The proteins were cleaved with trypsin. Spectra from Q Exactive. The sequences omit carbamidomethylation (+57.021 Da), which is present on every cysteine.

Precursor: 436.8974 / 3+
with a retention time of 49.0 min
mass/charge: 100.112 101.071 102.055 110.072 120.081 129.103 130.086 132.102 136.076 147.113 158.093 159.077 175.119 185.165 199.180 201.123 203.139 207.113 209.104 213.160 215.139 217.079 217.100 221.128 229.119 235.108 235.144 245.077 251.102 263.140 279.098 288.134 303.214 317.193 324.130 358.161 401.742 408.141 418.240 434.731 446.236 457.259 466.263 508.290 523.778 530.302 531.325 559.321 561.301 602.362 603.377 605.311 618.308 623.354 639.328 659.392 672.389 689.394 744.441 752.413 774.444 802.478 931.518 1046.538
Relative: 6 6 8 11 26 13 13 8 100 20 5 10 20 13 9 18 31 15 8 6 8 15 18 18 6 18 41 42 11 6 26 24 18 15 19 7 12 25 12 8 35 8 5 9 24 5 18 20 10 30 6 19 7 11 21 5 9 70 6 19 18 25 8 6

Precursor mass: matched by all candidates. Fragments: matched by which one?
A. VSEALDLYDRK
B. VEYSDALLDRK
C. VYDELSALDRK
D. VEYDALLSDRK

Answer: C
Matched b and y fragment ions: 4 for A, 6 for B, 13 for C and 7 for D.

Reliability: 99%
Ions assigned: immonium Y (136.08) | y6 (689.39) | a2 (235.14) | y5 (602.36) | int(YDE) (408.14) | y7 (802.48) | y9++ (523.78) | y1 (147.11) | y10++ (605.31) | y4 (531.33) | y2 (303.21) | y1-H2O (129.10) | y1-NH3 (130.09) | y3 (418.24) | y7++ (401.74) | immonium E (102.06) | y8-H2O++ (457.26) | y8 (931.52) | int(DEL) (358.16) | b2 (263.14) | y8++ (466.26)